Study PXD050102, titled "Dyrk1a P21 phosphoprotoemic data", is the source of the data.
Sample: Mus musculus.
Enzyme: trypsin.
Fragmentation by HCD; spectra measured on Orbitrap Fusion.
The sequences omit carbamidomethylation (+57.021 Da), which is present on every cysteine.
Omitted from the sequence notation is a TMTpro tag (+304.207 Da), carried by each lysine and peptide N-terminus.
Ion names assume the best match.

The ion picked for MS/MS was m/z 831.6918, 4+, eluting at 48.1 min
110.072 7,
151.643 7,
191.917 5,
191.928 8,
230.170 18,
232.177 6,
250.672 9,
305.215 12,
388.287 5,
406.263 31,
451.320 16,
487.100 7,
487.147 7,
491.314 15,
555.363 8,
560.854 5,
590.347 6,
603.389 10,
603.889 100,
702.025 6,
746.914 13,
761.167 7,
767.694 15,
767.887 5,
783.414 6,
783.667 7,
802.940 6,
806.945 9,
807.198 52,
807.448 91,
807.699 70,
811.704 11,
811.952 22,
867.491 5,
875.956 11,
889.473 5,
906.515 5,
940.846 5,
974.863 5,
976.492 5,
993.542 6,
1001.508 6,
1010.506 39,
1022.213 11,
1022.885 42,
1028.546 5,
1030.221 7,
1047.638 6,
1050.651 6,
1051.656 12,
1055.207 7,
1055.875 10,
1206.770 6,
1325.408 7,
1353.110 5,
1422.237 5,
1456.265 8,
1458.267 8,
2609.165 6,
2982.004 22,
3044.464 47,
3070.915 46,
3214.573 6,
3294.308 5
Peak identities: 451.32 [y1 +K], 555.36 [y4++ +PEK], 1206.77 [y5 +P], 603.89 [y5++], 406.26 [b1 +T], 590.35 [b3 +PS], 746.91 [b8++], 875.96 [b10++ +EE], 1010.51 [b13-H3PO4++], 807.20 [precursor-H3PO4++++], 305.22 [tag ion], 807.45 [precursor-H3PO4++++ isotope], 807.70 [precursor-H3PO4++++ 2nd isotope]
Candidate: TPSPKEEDEEAES[Phospho]PPEKK, fairly high
Molecular formula: C117[13C]28H236N25[15N]8O51P
Calculated mass: 3322.7328 Da
Precursor error: +1.6 ppm
Share of listed intensity explained: 47%
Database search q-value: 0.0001
Source protein: Nuclear ubiquitous casein and cyclin-dependent kinase substrate 1 (Nucks1, Q80XU3)
Taxon: Mus musculus